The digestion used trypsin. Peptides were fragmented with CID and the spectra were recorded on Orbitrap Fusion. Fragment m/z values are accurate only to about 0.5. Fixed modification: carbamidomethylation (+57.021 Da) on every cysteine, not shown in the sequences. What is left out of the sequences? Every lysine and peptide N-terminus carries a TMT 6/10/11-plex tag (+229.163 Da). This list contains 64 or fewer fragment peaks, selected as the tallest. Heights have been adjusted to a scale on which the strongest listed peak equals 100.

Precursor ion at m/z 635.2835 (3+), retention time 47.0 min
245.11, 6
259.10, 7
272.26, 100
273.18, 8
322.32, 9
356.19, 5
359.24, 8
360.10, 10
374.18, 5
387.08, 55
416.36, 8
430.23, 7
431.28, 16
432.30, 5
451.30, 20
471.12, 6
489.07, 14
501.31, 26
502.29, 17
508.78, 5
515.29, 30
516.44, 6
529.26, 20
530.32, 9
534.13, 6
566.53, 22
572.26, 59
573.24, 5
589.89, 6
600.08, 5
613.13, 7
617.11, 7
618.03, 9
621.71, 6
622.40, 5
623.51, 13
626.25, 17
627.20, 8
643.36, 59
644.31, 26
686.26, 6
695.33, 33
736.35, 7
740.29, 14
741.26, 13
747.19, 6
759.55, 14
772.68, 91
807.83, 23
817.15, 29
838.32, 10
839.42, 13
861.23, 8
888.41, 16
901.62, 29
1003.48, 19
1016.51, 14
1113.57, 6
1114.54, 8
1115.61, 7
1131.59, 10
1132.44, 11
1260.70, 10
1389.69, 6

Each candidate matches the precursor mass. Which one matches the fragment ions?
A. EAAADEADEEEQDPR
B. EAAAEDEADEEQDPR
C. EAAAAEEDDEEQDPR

C (EAAAAEEDDEEQDPR). Matched b and y ion counts: 14 for A, 14 for B and 20 for C.

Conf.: 99%
What each peak is: 272.26 -> y2; 515.29 -> y4; 644.31 -> y5; 888.41 -> y7; 1003.48 -> y8; 1132.44 -> y9; 359.24 -> b1; 430.23 -> b2; 501.31 -> b3; 572.26 -> b4; 643.36 -> b5; 322.32 -> b5 2+; 901.62 -> b7; 451.30 -> b7 2+; 1016.51 -> b8; 508.78 -> b8 2+; 1131.59 -> b9; 566.53 -> b9 2+; 1260.70 -> b10; 1389.69 -> b11; 695.33 -> b11 2+; 759.55 -> b12 2+; 817.15 -> b13 2+; 626.25 -> y5-H2O; 1113.57 -> b9-H2O; 686.26 -> b11-H2O 2+; 807.83 -> b13-H2O 2+; 516.44 -> y4 M+1; 573.24 -> b4 M+1; 627.20 -> y5-H2O M+1